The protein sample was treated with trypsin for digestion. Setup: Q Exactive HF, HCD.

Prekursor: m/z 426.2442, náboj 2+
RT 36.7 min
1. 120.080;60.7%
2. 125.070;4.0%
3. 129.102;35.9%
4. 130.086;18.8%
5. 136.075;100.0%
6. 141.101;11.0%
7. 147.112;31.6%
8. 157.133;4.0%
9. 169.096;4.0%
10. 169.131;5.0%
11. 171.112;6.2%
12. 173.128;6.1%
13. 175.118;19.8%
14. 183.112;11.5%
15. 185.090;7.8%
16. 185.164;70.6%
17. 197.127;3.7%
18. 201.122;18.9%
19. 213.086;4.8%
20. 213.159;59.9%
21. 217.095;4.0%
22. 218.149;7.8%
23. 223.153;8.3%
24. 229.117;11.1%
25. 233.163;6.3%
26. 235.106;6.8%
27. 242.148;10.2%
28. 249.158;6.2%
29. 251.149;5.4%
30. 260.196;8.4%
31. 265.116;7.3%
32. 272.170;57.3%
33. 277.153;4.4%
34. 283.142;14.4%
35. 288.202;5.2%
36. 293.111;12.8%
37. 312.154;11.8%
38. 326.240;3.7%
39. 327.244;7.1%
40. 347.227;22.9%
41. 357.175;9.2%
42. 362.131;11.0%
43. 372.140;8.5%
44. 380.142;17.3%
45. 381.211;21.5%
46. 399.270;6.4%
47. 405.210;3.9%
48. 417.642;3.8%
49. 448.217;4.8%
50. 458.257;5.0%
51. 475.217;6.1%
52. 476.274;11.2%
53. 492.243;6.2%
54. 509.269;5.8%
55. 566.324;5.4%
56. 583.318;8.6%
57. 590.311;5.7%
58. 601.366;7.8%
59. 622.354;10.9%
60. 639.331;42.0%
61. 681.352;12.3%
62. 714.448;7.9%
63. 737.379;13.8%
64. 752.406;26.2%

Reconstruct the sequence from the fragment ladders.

The precursor ion at m/z 426.2442 carries charge 2+, so its neutral mass is 850.474 Da.

Reading the y ions from the C-terminus, with water plus a proton (19.018) as the start:
y1 147.112: +128.094 = K
y2 260.196: +113.084 = L/I
y3 347.227: +87.031 = S
y4 476.274: +129.047 = E
y5 639.331: +163.057 = Y
From the final y ion to the full peptide (MH+): 212.15 = a gap that could be L/I + V

Result: <gap 212.15>YESLK, incomplete where a mass is shown. Each L may be isoleucine.

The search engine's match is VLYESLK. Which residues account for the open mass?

The gap of 212.15 is VL, calculated 212.152.
Peptide mass: 850.480 Da (calculated).

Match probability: 85%
Close rivals: VIYESIK - 10%
Explained peaks (top candidate): 129.10 = y_1-H2O; 130.09 = y_1-NH3; 136.08 = imm Y; 147.11 = y_1; 173.13 = internal SL-CO; 183.11 = internal SL-H2O; 185.16 = a_2; 201.12 = internal SL; 213.16 = b_2; 249.16 = internal LY-CO; 260.20 = y_2; 265.12 = internal YE-CO; 277.15 = internal LY; 293.11 = internal YE; 347.23 = y_3; 362.13 = internal YES-H2O; 380.14 = internal YES; 458.26 = y_4-H2O; 476.27 = y_4; 639.33 = y_5